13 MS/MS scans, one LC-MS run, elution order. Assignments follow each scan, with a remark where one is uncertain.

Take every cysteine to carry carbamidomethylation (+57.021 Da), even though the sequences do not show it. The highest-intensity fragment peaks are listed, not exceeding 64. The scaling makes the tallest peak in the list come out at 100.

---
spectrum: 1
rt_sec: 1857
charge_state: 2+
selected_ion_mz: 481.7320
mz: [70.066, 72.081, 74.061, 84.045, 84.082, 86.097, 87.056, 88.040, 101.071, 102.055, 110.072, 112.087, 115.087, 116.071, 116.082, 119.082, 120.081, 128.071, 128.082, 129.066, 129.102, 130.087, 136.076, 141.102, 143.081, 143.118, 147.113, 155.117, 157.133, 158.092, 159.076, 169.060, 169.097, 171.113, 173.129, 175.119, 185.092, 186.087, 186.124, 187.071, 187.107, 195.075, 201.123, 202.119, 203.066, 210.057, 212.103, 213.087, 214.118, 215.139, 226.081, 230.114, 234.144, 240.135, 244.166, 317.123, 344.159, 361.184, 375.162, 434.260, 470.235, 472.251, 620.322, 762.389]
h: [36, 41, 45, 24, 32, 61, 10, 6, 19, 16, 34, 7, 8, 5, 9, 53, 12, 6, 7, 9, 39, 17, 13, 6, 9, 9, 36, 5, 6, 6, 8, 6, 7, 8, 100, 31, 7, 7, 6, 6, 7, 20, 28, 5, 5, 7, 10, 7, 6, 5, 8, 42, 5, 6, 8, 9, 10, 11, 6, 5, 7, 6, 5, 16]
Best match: no reliable match

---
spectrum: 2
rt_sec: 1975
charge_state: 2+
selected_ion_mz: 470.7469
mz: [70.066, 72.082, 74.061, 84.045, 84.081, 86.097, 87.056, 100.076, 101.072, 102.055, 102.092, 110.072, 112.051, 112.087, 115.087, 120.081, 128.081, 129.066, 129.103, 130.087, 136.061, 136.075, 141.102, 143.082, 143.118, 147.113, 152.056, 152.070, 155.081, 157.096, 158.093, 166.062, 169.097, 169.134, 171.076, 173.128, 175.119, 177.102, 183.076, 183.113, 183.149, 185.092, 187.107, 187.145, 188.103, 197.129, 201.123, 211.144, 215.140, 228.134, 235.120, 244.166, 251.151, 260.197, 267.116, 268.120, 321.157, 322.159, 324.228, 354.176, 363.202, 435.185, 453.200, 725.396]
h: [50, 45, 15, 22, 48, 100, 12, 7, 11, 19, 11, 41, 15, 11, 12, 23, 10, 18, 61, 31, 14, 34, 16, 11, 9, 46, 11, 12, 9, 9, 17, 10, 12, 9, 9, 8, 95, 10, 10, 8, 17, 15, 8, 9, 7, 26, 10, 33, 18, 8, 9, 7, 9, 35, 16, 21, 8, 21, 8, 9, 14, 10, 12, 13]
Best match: none found

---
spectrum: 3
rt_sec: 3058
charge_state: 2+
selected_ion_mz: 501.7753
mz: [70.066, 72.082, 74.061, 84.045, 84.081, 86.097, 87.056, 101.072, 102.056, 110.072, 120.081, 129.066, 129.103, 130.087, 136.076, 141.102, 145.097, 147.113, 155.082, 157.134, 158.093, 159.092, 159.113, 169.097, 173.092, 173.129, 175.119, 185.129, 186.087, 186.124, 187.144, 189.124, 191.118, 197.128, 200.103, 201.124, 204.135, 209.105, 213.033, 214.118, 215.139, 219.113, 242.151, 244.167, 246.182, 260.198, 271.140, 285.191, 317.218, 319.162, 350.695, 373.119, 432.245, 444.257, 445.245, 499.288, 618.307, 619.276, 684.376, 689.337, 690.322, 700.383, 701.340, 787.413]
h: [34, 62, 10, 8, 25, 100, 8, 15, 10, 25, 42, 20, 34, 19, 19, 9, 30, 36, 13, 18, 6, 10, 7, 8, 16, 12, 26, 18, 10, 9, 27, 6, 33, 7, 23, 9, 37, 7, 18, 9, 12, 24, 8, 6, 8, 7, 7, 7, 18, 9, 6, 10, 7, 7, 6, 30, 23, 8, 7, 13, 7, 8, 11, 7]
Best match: no peptide assigned

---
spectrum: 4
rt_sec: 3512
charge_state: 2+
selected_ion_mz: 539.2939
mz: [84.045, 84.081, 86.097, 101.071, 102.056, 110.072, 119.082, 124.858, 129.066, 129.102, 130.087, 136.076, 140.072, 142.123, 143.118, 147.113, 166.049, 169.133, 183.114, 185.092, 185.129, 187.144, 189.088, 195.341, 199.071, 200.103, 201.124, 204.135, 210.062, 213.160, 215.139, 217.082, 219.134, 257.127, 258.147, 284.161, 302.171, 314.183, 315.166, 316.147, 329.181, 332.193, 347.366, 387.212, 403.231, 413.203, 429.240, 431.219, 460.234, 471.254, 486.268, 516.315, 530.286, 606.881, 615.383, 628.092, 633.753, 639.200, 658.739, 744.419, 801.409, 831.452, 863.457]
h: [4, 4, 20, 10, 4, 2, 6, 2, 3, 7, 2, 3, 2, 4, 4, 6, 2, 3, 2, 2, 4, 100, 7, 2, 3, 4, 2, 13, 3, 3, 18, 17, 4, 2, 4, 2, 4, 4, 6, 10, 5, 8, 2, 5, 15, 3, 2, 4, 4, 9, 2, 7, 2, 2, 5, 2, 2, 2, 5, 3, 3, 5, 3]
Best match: unknown

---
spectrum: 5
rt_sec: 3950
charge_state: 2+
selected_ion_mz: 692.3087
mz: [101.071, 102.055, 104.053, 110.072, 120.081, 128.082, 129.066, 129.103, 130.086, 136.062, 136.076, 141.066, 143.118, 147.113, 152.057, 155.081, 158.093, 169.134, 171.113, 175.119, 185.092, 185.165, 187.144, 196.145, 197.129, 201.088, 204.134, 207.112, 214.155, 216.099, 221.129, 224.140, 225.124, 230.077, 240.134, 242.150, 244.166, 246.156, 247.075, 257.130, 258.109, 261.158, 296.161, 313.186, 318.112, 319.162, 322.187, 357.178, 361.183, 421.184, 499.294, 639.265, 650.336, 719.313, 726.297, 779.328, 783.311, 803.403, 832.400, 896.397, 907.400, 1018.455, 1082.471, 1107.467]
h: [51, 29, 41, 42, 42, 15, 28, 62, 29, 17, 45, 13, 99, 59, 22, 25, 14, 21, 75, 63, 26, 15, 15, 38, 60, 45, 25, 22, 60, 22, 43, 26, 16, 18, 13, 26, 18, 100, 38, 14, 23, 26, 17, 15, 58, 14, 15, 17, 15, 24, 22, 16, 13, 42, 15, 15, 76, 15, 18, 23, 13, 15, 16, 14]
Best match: AVMDALGSAM[Oxidation]CNK
Confidence: confident
Competing matches: nothing close
PTMs: oxidation on M10 | Calculated monoisotopic mass: 1382.5992 Da | Precursor mass error: +2.6 ppm | Explained intensity: 38% | Protein: Serine hydroxymethyltransferase (mel-32, P50432)
Peak annotations: imm(M) (104.053), y1-H2O (129.103), y1-NH3 (130.086), a2 (143.118), y1 (147.113), b2 (171.113), int GSA (216.099), int ALG (242.150), y2 (261.158), int MDA (318.112), int DALG (357.178), y3 (421.184), y5 (639.265), y7-CH4SO (719.313), y6 (726.297), y7 (783.311), y8-CH4SO (832.400), y8 (896.397), y10 (1082.471)

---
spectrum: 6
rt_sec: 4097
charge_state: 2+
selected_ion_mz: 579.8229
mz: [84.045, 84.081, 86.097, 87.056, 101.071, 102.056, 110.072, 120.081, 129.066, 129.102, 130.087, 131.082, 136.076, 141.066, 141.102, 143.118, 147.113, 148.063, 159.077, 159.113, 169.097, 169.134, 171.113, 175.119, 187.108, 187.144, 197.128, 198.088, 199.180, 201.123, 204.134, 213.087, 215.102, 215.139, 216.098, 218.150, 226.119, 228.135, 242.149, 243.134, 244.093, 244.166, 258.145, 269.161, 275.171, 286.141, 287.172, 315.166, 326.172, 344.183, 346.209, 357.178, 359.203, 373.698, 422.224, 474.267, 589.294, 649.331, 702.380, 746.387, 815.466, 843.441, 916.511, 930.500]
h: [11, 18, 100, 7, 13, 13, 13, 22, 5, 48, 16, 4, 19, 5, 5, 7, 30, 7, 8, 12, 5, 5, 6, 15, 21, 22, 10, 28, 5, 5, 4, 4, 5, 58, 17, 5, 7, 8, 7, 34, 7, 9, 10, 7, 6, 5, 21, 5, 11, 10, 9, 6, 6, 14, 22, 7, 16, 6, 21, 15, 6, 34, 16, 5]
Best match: IETLIDQAQK
Confidence: confident
Competing matches: nothing close
PTMs: none | Calculated monoisotopic mass: 1157.6292 Da | Precursor mass error: +1.8 ppm | Explained intensity: 51% | Protein: Protein MAK10 homolog (natc-1, O17003)
Peak annotations: imm(E-H2O) (84.045), imm(K-NH3) (84.081), imm(L/I) (86.097), imm(Q) (101.071), imm(E) (102.056), y1-H2O (129.102), y1-NH3 (130.087), y1 (147.113), a2 (215.139), b2 (243.134), y2-NH3 (258.145), y2 (275.171), b3-H2O (326.172), b3 (344.183), y3 (346.209), int IDQ (357.178), y4 (474.267), y5 (589.294), y6 (702.380), y7 (815.466), y8 (916.511)

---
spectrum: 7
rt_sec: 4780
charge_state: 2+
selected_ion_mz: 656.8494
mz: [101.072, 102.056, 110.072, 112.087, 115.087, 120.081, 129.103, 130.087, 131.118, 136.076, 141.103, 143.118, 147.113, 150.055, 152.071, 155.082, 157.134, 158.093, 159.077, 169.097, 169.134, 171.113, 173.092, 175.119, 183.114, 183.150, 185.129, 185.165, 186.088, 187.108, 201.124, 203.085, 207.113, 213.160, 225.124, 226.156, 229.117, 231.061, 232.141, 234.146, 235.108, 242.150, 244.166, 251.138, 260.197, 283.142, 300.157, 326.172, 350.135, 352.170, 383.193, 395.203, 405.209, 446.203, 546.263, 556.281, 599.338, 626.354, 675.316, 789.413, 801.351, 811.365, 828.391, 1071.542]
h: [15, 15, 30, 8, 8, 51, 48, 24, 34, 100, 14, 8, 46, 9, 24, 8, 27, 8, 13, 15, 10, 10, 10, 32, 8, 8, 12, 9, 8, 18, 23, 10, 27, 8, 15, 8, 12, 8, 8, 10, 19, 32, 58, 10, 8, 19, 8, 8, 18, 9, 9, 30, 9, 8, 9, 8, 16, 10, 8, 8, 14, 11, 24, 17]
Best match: LQPANYGPLDPK
Confidence: fairly confident
Competing matches: nothing close
PTMs: none | Calculated monoisotopic mass: 1311.6823 Da | Precursor mass error: +1.5 ppm | Explained intensity: 38% | Protein: DNA-directed RNA polymerase subunit (rpc-1, Q18566)
Peak annotations: imm(Q) (101.072), y1-H2O (129.103), y1-NH3 (130.087), imm(Y) (136.076), y1 (147.113), b2-NH3 (225.124), y2-H2O (226.156), b2 (242.150), y2 (244.166), int PAN (283.142), int PLD (326.172), int GPLD (383.193), int PANY (446.203), y6 (626.354), y7 (789.413), y10 (1071.542)

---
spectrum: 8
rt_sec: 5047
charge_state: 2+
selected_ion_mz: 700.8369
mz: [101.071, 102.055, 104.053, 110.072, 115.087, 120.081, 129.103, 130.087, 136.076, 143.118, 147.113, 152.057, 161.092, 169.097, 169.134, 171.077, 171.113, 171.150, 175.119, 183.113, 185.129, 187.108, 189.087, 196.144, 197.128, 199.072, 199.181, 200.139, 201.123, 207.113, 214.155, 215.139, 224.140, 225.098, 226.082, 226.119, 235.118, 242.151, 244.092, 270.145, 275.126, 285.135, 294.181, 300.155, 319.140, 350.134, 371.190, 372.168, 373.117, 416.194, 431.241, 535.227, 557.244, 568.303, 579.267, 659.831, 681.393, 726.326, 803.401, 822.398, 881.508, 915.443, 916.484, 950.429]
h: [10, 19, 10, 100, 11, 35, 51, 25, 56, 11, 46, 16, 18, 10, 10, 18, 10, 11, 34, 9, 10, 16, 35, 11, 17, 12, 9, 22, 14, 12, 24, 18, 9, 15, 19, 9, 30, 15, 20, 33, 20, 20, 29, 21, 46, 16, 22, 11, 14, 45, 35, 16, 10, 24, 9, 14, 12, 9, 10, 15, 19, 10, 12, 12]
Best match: ENM[Oxidation]ESLIHHFK
Confidence: confident
Competing matches: nothing close
PTMs: oxidation on M3 | Calculated monoisotopic mass: 1399.6554 Da | Precursor mass error: +2.7 ppm | Explained intensity: 35%
Peak annotations: a1 (102.055), imm(M) (104.053), imm(H) (110.072), imm(F) (120.081), y1-H2O (129.103), y1-NH3 (130.087), y1 (147.113), b2-H2O (226.082), b2 (244.092), y2 (294.181), b3-H2O (373.117), y3 (431.241), y4 (568.303), y5 (681.393), y7 (881.508)

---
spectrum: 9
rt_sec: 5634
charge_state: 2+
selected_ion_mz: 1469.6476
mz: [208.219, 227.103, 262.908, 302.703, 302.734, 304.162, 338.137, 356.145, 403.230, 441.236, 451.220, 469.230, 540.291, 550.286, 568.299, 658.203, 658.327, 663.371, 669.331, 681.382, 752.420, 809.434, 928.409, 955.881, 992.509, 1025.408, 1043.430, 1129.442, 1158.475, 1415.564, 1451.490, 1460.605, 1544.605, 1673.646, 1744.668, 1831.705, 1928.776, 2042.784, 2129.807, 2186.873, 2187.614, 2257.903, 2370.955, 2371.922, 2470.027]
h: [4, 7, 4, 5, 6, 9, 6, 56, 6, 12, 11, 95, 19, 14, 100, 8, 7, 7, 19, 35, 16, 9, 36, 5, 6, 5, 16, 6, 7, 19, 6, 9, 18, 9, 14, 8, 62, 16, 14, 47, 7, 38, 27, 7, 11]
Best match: not identified

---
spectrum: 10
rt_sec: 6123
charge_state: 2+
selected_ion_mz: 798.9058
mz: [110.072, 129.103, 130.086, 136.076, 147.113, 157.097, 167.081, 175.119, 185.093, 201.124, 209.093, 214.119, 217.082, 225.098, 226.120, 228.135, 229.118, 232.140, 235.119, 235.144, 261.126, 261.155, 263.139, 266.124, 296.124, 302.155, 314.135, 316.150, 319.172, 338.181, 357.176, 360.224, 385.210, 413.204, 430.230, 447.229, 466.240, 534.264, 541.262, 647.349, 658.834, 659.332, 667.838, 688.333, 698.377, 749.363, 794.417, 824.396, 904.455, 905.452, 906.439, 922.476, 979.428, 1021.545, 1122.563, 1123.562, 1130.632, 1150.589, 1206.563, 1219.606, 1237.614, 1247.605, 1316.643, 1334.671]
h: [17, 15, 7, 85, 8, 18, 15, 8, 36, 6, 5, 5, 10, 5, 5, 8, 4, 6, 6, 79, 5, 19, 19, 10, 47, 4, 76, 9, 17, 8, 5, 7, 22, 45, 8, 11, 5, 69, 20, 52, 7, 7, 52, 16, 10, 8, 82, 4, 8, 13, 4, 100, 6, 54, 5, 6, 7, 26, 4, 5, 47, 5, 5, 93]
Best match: VYPSEVQFISQSGR
Confidence: confident
Competing matches: nothing close
PTMs: none | Calculated monoisotopic mass: 1595.7944 Da | Precursor mass error: +1.7 ppm | Explained intensity: 84% | Protein: Up-regulated in Daf-2 domain-containing protein (pud-4, M1ZJ62)
Peak annotations: imm(Y) (136.076), int PS-CO (157.097), int PS-H2O (167.081), y1 (175.119), int PS (185.093), int IS (201.124), int SE (217.082), int VQ (228.135), int EV (229.118), y2 (232.140), a2 (235.144), int YP (261.126), b2 (263.139), int PSE-H2O (296.124), int PSE (314.135), int SEV (316.150), y3 (319.172), int EVQ (357.176), int PSEV (413.204), b4 (447.229), y5 (534.264), int PSEVQ (541.262), y6 (647.349), y12-H2O²⁺ (658.834), y12-NH3²⁺ (659.332), y12²⁺ (667.838), int PSEVQF (688.333), y13²⁺ (749.363), y7 (794.417), y8-NH3 (905.452), y8 (922.476), y9 (1021.545), b10 (1150.589), y11-H2O (1219.606), y11 (1237.614), y12 (1334.671)

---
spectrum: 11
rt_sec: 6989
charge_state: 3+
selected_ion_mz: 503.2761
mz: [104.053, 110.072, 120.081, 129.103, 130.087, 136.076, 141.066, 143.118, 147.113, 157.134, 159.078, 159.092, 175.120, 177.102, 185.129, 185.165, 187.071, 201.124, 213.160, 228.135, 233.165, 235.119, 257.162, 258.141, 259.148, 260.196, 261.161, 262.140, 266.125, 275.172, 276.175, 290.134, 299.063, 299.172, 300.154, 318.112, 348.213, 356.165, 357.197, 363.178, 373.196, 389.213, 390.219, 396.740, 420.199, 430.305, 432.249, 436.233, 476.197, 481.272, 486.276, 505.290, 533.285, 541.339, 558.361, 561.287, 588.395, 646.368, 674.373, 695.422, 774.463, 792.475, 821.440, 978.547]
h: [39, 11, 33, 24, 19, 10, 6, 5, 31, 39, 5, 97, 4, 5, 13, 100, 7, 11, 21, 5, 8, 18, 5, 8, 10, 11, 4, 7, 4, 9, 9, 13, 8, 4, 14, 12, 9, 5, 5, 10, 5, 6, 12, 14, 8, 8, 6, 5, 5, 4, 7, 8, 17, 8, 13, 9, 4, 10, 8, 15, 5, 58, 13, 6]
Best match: VIADMWPHQGILK
Confidence: confident
Competing matches: nothing close
PTMs: none | Calculated monoisotopic mass: 1506.8017 Da | Precursor mass error: +3.2 ppm | Explained intensity: 72% | Protein: ABC transporter domain-containing protein (pmp-5, H2L034)
Peak annotations: imm(M) (104.053), imm(H) (110.072), y1-H2O (129.103), y1-NH3 (130.087), y1 (147.113), int IA-CO (157.134), int AD-CO (159.078), imm(W) (159.092), int IA (185.129), a2 (185.165), int AD (187.071), b2 (213.160), int PH (235.119), y2 (260.196), int HQ (266.125), int QGI (299.172), int IAD (300.154), int ADM (318.112), y6²⁺ (348.213), int PHQ (363.178), y7²⁺ (396.740), int PHQG (420.199), y4 (430.305), int HQGI (436.233), y8-NH3²⁺ (481.272), int PHQGI (533.285), y5-NH3 (541.339), y5 (558.361), int PHQGIL (646.368), y6 (695.422), y7 (792.475), y8 (978.547)

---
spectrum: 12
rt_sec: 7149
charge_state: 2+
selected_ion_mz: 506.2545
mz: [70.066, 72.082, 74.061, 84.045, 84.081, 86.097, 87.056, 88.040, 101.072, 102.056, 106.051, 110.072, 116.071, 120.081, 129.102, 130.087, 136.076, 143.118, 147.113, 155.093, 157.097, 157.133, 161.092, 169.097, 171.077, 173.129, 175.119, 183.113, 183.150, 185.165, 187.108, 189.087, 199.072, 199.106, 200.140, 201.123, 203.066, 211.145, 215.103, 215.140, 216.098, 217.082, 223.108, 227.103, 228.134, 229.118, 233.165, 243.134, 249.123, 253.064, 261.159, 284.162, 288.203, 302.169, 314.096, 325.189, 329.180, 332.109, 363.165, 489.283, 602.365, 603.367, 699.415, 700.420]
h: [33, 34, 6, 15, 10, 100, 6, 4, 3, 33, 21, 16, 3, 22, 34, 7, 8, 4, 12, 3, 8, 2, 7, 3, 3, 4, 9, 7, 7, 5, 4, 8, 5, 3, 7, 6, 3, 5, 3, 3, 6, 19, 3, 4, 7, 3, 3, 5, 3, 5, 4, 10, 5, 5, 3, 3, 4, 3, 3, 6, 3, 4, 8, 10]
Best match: none found

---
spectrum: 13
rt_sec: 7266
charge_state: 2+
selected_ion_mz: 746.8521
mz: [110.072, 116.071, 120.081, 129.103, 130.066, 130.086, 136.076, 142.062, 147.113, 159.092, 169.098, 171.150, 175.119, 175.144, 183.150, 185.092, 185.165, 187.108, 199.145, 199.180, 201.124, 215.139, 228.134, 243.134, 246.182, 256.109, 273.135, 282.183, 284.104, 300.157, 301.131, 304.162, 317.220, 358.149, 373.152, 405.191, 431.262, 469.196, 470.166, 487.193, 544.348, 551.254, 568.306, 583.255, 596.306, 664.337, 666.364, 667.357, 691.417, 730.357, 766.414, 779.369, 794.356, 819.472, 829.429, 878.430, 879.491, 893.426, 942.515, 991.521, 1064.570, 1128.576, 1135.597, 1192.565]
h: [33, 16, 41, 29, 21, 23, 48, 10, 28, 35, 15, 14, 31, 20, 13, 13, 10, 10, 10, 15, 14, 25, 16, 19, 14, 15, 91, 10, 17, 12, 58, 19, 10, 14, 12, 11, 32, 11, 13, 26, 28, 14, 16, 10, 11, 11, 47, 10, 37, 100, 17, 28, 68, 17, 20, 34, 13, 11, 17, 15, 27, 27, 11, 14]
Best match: NWGELVPIDM[Oxidation]M[Oxidation]R
Confidence: confident
Competing matches: nothing close
PTMs: oxidation on M10 and oxidation on M11 | Calculated monoisotopic mass: 1491.6850 Da | Precursor mass error: +3.1 ppm | Explained intensity: 42% | Protein: NADH dehydrogenase [ubiquinone] 1 beta subcomplex subunit 8, mitochondrial (ndub-8, Q9XWJ5)
Peak annotations: imm(W) (159.092), y1 (175.119), a2 (273.135), b2-NH3 (284.104), int GEL (300.157), b2 (301.131), b3 (358.149), int WGE (373.152), y3-CH4SO (405.191), y3 (469.196), b4-NH3 (470.166), b4 (487.193), b5-NH3 (583.255), y6-CH4SO (730.357), b7-NH3 (779.369), y6 (794.356), y7-CH4SO (829.429), y7 (893.426), y8-CH4SO (942.515), y10-CH4SO (1128.576), y10 (1192.565)

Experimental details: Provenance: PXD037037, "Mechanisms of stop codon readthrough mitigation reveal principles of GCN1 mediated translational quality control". Species in the dataset: Caenorhabditis elegans and Homo sapiens. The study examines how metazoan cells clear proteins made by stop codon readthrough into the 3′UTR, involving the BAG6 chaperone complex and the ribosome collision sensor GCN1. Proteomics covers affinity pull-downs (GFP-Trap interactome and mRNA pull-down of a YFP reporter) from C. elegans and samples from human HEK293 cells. Protease: trypsin. MS2 spectra: HCD, acquired on Q Exactive HF.